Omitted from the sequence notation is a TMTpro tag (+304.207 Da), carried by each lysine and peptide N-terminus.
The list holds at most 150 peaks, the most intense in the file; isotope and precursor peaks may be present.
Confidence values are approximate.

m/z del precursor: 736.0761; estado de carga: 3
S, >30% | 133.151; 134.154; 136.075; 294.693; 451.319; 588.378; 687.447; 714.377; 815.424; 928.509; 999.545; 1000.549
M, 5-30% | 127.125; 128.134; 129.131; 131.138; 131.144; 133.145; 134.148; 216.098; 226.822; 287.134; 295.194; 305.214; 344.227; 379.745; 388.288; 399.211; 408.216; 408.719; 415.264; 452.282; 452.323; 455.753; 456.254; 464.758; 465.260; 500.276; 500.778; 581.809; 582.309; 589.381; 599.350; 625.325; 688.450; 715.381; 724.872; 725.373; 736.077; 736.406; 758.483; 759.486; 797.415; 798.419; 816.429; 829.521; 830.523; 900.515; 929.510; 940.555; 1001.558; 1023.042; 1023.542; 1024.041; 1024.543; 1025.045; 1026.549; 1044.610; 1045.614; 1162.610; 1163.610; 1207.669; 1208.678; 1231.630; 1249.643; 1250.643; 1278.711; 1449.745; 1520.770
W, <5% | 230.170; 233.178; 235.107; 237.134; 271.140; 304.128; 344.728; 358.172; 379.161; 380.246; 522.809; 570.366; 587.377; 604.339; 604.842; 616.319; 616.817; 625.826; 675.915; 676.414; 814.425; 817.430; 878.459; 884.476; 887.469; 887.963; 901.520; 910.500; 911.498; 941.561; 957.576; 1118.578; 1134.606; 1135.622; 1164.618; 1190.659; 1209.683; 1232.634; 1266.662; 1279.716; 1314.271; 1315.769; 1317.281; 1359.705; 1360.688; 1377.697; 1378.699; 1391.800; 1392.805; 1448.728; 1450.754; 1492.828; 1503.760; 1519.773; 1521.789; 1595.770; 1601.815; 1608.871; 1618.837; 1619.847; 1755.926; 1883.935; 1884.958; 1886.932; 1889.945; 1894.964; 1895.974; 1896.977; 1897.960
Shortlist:
1) FFDTLAYSQAAVHK - 0.99
Modifications: only the fixed ones
Precursor mass error: -0.7 ppm
Intensity explained: 80%
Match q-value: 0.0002
From protein: Hemerythrin-like domain-containing protein (Bd3532, Q6MHK9)
Location: 68-81
Measured neutral mass: 2205.206 Da
Stretches of unproven order: none
Fragment annotation: y1+ = 451.319, y2+ = 588.378, y2++ = 294.693, y3+ = 687.447, y3++ = 344.227, y4+ = 758.483, y4++ = 379.745, y5+ = 829.521, y5++ = 415.264, y6+ = 957.576, y7+ = 1044.610, y7++ = 522.809, y8+ = 1207.669, y8++ = 604.339, y9+ = 1278.711, y10+ = 1391.800, b1+ = 452.282, b2+ = 599.350, b3+ = 714.377, b4+ = 815.424, b5+ = 928.509, b6+ = 999.545, b7+ = 1162.610, b8+ = 1249.643, b9+ = 1377.697, b10+ = 1448.728, b11+ = 1519.773, b12+ = 1618.837, b13++ = 878.459, y2-H2O+ = 570.366, y6-NH3+ = 940.555, b4-H2O+ = 797.415, b5-H2O+ = 910.500, b8-H2O+ = 1231.630, b12-NH3+ = 1601.815, a5+ = 900.515, prec+++ = 736.077, internal SQ = 216.098, internal AY = 235.107, internal VH = 237.134, internal QAA = 271.140, internal SQA = 287.134, internal SQAA = 358.172, internal YSQ = 379.161, Imm-Y = 136.075, whole tag = 305.214, reporter = 127.125, reporter = 128.134, reporter = 129.131, reporter = 131.138, reporter = 131.144, reporter = 133.145, reporter = 133.151, reporter = 134.148, reporter = 134.154, y2++ 13C = 295.194, y3++ 13C = 344.728, y4++ 13C = 380.246, y1+ 13C = 452.323, y2+ 13C = 589.381, y8++ 13C = 604.842, y3+ 13C = 688.450, b3+ 13C = 715.381, prec+++ 13C = 736.406, y4+ 13C = 759.486, b4-H2O+ 13C = 798.419, b4+ 13C = 816.429, b4+ 13C2 = 817.430, y5+ 13C = 830.523, a5+ 13C = 901.520, b5-H2O+ 13C = 911.498, b5+ 13C = 929.510, y6-NH3+ 13C = 941.561, b6+ 13C = 1000.549, b6+ 13C2 = 1001.558, y7+ 13C = 1045.614, b7+ 13C = 1163.610, b7+ 13C2 = 1164.618, y8+ 13C = 1208.678, y8+ 13C2 = 1209.683, b8-H2O+ 13C = 1232.634, b8+ 13C = 1250.643, y9+ 13C = 1279.716, b9+ 13C = 1378.699, y10+ 13C = 1392.805, b11+ 13C = 1520.770, b12+ 13C = 1619.847

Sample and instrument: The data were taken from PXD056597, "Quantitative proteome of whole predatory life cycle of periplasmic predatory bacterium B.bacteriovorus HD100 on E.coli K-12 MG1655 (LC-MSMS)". Sample organism: Bdellovibrio bacteriovorus HD100. Sample details: strain: HD100 and K-12 MG1655; material: cell pellet; genotype: wild type; medium: Ca/HEPES buffer. Protein digestion was performed with trypsin. The instrument used was Orbitrap Fusion Lumos.